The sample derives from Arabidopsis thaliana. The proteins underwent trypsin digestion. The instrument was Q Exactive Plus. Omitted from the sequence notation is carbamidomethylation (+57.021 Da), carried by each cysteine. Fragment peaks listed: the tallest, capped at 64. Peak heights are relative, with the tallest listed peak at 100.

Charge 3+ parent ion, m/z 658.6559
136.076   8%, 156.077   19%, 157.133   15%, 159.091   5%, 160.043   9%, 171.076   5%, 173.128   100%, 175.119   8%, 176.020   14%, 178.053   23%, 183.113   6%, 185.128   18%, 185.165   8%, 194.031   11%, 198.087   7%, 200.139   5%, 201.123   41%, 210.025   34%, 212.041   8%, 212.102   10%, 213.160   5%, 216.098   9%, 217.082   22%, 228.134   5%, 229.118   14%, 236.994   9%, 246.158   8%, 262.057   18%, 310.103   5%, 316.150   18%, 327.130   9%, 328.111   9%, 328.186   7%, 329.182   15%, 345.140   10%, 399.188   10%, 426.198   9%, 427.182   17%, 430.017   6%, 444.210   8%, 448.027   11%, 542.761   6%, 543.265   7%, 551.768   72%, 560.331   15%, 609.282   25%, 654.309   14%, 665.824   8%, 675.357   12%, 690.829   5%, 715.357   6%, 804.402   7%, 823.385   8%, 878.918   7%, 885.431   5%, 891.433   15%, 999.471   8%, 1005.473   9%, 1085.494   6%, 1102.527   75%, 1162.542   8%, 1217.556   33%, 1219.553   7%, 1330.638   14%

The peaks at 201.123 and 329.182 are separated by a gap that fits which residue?
Spacing 128.059 -> glutamine (Q), residue mass 128.059.

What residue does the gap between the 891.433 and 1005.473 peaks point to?
The spacing comes out at 114.040. That corresponds to asparagine (N), residue mass 114.043.

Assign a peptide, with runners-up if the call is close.
TVQSEVIDPNSEDWKAR 0.99

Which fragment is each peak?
[(173.13, "a2"), (1102.53, "y9"), (551.77, "y9++"), (201.12, "b2"), (1217.56, "y10"), (609.28, "y10++"), (217.08, "int(SE)"), (316.15, "int(SEV)"), (329.18, "b3"), (891.43, "y7"), (560.33, "y4"), (1330.64, "y11"), (229.12, "int(EV)"), (675.36, "y5"), (212.10, "int(PN)"), (345.14, "int(QSE)"), (399.19, "b4-NH3"), (327.13, "int(DPN)"), (216.10, "int(QS)"), (1005.47, "y8"), (246.16, "y2"), (175.12, "y1"), (665.82, "y11++"), (185.17, "int(VI-CO)"), (444.21, "int(VQSE)"), (878.92, "y15-NH3++"), (328.19, "int(VID)"), (198.09, "int(QS-H2O)"), (543.27, "y9-H2O++ iso1"), (804.40, "y6"), (1085.49, "y9-NH3"), (183.11, "b2-H2O"), (542.76, "y9-H2O++"), (715.36, "y12++"), (213.16, "int(VI)"), (159.09, "imm(W)"), (200.14, "int(KA)"), (228.13, "int(VQ)")]

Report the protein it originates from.
DEAD-box ATP-dependent RNA helicase 8 (RH8, Q8RXK6), residues 94 to 110 (other genes whose proteins hold it: 2).

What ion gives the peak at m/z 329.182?
What appears at m/z 329.182 is b3, namely the first 3 residues (TVQ), charge 1+.